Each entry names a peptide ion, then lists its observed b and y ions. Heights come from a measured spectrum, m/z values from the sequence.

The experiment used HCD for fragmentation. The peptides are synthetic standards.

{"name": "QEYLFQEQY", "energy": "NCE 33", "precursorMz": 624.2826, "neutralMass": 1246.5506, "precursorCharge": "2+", "peak_mz": [938.425, 809.383, 681.324, 534.256, 439.182, 421.172, 310.140, 258.108, 182.081], "height": [6, 14, 42, 67, 6, 99, 18, 87, 100], "annotation": ["b7", "b6", "b5", "b4", "y3", "b3", "y2", "b2", "y1"]}

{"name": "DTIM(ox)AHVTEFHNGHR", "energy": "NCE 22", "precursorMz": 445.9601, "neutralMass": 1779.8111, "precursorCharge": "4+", "peak_mz": [726.333, 685.297, 652.816, 617.297, 555.935, 548.768, 522.253, 499.234, 484.558, 483.242, 435.546, 411.867, 384.188, 369.199, 310.654, 242.125, 217.082, 175.119], "height": [4, 2, 8, 7, 20, 8, 100, 7, 50, 8, 8, 3, 11, 5, 3, 2, 17, 6], "annotation": ["y12^2", "b6", "y11^2", "y10^2", "y14^3", "y9^2", "y13^3", "y8^2", "y12^3", "y4", "y11^3", "y10^3", "y6^2", "y3", "y5^2", "y4^2", "b2", "y1"]}

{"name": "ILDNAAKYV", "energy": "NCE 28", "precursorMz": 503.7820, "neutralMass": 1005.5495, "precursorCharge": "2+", "peak_mz": [893.473, 889.478, 780.389, 726.414, 665.362, 598.320, 551.319, 527.282, 480.282, 456.245, 447.240, 445.243, 409.245, 342.202, 281.150, 227.175, 118.086], "height": [40, 11, 100, 6, 20, 6, 11, 7, 21, 3, 5, 2, 28, 12, 22, 46, 11], "annotation": ["y8", "b8", "y7", "b7", "y6", "b6", "y5", "b5", "y4", "b4", "y8^2", "b8^2", "y3", "b3", "y2", "b2", "y1"]}

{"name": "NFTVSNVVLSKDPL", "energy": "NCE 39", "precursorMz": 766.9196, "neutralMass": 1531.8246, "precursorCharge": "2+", "peak_mz": [861.446, 771.461, 762.378, 672.393, 663.310, 559.309, 549.267, 472.277, 462.235, 363.166, 344.182, 262.119, 229.155, 132.102], "height": [1, 3, 4, 5, 2, 11, 2, 10, 2, 20, 18, 52, 100, 3], "annotation": ["b8", "y7", "b7", "y6", "b6", "y5", "b5", "y4", "b4", "b3", "y3", "b2", "y2", "y1"]}

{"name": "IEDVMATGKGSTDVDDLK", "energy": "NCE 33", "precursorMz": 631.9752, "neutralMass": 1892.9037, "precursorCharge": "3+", "peak_mz": [1306.649, 1235.611, 1134.564, 1077.542, 949.447, 892.426, 890.917, 826.396, 817.376, 805.394, 768.882, 760.355, 719.348, 704.346, 659.307, 653.828, 618.309, 589.319, 567.786, 539.275, 490.251, 473.239, 457.229, 375.224, 358.161, 295.163, 260.197, 243.134, 147.113], "height": [22, 32, 45, 20, 100, 17, 68, 82, 19, 13, 27, 10, 58, 14, 3, 51, 39, 43, 13, 12, 25, 4, 10, 27, 83, 3, 98, 91, 56], "annotation": ["y13", "y12", "y11", "y10", "y9", "y8", "y17^2", "y16^2", "b8", "y7", "y15^2", "b7", "y14^2", "y6", "b6", "y13^2", "y12^2", "y5", "y11^2", "y10^2", "y4", "b9^2", "b4", "y3", "b3", "y5^2", "y2", "b2", "y1"]}

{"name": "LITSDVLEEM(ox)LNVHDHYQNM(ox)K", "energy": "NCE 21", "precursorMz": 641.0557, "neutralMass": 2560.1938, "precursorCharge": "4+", "peak_mz": [1073.980, 1016.467, 966.933, 910.391, 845.869, 816.711, 781.348, 779.016, 745.333, 716.323, 707.830, 677.980, 651.288, 644.957, 629.350, 544.733, 328.223, 227.175, 147.113], "height": [2, 1, 8, 10, 5, 6, 3, 100, 9, 3, 3, 2, 2, 2, 3, 2, 2, 23, 1], "annotation": ["y17^2", "y16^2", "y15^2", "y14^2", "y13^2", "y20^3", "y12^2", "y19^3", "y18^3", "y17^3", "y11^2", "y16^3", "y10^2", "y15^3", "b6", "y8^2", "b3", "b2", "y1"]}

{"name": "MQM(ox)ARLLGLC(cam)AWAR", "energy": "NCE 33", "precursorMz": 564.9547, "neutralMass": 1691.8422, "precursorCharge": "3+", "peak_mz": [1059.577, 1030.554, 946.493, 917.470, 860.448, 833.409, 781.408, 776.387, 747.364, 717.379, 663.303, 643.861, 634.280, 608.343, 515.780, 503.272, 459.238, 432.235, 430.728, 407.142, 388.697, 374.186, 332.155, 317.644, 260.106, 252.140, 246.156, 216.621, 175.119], "height": [7, 9, 8, 21, 5, 56, 59, 10, 12, 100, 78, 47, 8, 12, 1, 51, 5, 30, 3, 3, 3, 10, 10, 14, 24, 1, 11, 1, 28], "annotation": ["y9", "b9", "y8", "b8", "b7", "y7", "y13^2", "y6", "b6", "y12^2", "y5", "y11^2", "b5", "y10^2", "b9^2", "y4", "b8^2", "y3", "b7^2", "b3", "y6^2", "b6^2", "y5^2", "b5^2", "b2", "y4^2", "y2", "y3^2", "y1"]}

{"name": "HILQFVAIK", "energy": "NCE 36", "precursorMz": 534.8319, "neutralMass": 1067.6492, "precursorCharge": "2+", "peak_mz": [931.598, 922.551, 818.513, 809.467, 738.430, 705.429, 639.361, 577.371, 492.293, 430.302, 369.719, 364.234, 331.234, 320.184, 260.197, 251.150, 246.650, 147.113], "height": [18, 2, 56, 42, 36, 11, 83, 19, 48, 17, 10, 17, 39, 8, 37, 100, 7, 75], "annotation": ["y8", "b8", "y7", "b7", "b6", "y6", "b5", "y5", "b4", "y4", "b6^2", "b3", "y3", "b5^2", "y2", "b2", "b4^2", "y1"]}